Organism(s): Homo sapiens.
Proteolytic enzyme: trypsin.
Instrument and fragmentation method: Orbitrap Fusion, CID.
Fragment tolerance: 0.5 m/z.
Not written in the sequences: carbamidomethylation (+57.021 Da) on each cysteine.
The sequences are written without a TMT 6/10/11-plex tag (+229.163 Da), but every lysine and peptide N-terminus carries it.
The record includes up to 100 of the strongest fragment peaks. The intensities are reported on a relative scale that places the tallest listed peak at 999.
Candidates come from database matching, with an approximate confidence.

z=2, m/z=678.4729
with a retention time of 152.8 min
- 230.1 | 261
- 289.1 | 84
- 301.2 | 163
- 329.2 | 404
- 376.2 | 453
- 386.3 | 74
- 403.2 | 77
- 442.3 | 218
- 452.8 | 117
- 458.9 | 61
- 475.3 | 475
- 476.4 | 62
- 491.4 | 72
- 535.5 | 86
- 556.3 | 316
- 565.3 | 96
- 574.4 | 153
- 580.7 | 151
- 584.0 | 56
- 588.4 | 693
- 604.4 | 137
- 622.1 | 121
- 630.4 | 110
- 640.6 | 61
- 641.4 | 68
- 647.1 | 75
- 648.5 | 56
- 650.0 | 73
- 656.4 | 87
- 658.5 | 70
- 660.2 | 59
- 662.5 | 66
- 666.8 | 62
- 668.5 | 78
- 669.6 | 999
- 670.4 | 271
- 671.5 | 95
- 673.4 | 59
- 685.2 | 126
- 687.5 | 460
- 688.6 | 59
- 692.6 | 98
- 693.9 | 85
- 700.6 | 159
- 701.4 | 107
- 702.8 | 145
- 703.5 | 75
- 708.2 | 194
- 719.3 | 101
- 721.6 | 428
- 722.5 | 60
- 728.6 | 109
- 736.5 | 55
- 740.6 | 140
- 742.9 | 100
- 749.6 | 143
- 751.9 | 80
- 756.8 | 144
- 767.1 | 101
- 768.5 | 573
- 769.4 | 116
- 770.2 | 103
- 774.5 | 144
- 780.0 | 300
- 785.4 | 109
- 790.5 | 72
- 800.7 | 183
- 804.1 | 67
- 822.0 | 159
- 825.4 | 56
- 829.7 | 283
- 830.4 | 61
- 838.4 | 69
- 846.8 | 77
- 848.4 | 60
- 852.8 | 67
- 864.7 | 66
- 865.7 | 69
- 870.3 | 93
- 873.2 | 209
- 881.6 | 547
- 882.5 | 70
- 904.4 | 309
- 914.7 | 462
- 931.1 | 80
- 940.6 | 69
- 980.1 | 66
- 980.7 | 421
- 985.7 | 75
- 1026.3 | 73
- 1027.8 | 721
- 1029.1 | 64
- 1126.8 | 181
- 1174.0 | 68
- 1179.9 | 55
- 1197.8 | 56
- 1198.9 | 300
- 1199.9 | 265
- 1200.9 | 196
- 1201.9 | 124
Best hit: VLNLVIVK
Probability correct: 99%
PTMs: only the fixed ones | Chemical formula: C59[13C]8H120N12[15N]2O14 | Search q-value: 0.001 | Protein: Small ribosomal subunit protein eS6 (RPS6, P62753) | Protein positions: 108-115 | Organism: Homo sapiens | Precursor neutral mass: 1354.931 Da | Termini: one end was not made by the enzyme | Residues whose order the peaks leave open: none
Explained peaks: 301.2 -> a1, 329.2 -> b1, 376.2 -> y1, 442.3 -> b2, 475.3 -> y2, 476.4 -> y2 13C, 556.3 -> b3, 588.4 -> y3, 641.4 -> a4, 669.6 -> parent-H2O 2+, 687.5 -> y4, 688.6 -> y4 13C, 768.5 -> b5, 769.4 -> b5 13C, 800.7 -> y5, 881.6 -> b6, 882.5 -> b6 13C, 914.7 -> y6, 980.7 -> b7, 1027.8 -> y7